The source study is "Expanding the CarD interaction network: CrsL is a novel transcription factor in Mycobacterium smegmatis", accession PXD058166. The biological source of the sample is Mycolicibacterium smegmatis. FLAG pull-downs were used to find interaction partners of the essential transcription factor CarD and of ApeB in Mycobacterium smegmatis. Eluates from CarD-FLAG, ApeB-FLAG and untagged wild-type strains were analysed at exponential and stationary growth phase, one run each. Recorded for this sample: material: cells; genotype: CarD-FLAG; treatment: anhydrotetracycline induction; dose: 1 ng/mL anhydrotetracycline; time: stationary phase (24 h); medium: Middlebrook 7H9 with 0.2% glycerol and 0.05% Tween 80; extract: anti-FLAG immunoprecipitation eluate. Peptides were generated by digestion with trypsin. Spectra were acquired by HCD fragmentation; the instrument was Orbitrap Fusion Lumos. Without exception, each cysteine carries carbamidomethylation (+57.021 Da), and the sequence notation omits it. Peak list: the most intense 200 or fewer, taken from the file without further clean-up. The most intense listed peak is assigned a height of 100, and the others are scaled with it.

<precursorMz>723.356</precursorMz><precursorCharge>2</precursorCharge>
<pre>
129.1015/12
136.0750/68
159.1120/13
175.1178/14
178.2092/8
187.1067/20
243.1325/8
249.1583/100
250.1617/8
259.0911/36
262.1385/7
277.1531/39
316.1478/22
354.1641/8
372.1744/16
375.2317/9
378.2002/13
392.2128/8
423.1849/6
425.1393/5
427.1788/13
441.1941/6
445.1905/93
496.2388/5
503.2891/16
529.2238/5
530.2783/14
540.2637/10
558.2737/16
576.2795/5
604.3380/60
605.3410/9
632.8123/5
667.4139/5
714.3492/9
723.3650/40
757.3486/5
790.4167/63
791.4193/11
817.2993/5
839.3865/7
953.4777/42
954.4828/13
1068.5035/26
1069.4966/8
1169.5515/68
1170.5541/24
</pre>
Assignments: y1 +R 175.1178, y3 +TV 375.2317, y4 +Q 503.2891, y5 +T 604.3380, y6 +W 790.4167, y7 +Y 953.4777, y8 +D 1068.5035, y9 +T 1169.5515, b2 +YL 277.1531, b3 +T 378.2002, y9-H2O++ 576.2795, y10-H2O++ 632.8123, a2 249.1583, precursor-H2O++ 714.3492, imm. Y 136.0750, a2 13C 250.1617, y5 13C 605.3410, y6 13C 791.4193, y7 13C 954.4828, y9 13C 1170.5541
Best match: YLTDYWTQTVR, probability 0.99
Chemical formula: C67H96N16O20; Intensity explained: 60%; From protein: Metallo-beta-lactamase superfamily protein (MSMEG_6071, A0R555); Taxon: Mycolicibacterium smegmatis; Residues the ladder does not order: Y1-L2, T9-V10